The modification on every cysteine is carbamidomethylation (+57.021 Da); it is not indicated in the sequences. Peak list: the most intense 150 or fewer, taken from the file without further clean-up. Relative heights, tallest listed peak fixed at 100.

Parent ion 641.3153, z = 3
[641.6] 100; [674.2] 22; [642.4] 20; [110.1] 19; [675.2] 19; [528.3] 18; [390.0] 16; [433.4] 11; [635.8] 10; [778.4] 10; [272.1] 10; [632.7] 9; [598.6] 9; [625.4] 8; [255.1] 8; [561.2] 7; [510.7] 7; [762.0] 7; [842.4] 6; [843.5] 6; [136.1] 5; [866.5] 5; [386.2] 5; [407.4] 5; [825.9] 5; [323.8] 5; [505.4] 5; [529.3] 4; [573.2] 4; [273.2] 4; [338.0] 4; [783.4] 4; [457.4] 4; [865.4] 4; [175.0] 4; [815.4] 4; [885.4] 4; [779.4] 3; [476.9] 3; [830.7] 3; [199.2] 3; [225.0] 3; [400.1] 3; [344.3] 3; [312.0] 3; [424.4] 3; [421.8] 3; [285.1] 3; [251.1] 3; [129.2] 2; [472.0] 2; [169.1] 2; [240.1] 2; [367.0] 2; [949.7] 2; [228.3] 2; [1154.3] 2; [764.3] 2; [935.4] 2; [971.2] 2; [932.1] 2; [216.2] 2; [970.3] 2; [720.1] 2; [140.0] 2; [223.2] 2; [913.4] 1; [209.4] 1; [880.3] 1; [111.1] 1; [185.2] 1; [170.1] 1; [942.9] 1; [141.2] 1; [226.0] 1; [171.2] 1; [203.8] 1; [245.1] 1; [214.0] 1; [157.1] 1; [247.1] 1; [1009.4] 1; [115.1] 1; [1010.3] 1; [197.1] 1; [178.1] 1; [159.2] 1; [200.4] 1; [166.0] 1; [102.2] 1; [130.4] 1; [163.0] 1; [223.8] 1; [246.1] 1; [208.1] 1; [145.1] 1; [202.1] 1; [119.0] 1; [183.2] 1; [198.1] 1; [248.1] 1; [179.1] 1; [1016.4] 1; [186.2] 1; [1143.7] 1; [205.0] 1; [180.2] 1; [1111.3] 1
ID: ERDCLPAAGSSHLQQPR
P(correct): 98%
PTMs: only the fixed ones
Monoisotopic mass: 1920.9224 Da
Mass error: +0.8 ppm
Intensity explained: 34%
Backbone bonds with an ion: 12 of 16
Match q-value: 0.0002
Precursor neutral mass: 1920.924 Da
Order not shown by the fragments: R2-C4, G9-S10, H12-L13
Labelled peaks:
mz,ion
175.0,y1
272.1,y2
400.1,y3
528.3,y4
778.4,y6
865.4,y7
433.4,y7(2+)
1009.4,y9
505.4,y9(2+)
598.6,y16(3+)
561.2,b4
674.2,b5
386.2,b6(2+)
842.4,b7
421.8,b7(2+)
913.4,b8
457.4,b8(2+)
573.2,b11(2+)
762.0,b14(2+)
825.9,b15(2+)
157.1,y1-H2O
632.7,b12-NH3(2+) or b12-H2O(2+)
110.1,imm H
779.4,y6 iso1

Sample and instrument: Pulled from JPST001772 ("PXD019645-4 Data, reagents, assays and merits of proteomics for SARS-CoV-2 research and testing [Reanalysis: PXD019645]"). The proteins were cleaved with trypsin. Instrument: Orbitrap Fusion Lumos. Expect fragment mass errors of up to 0.5 m/z.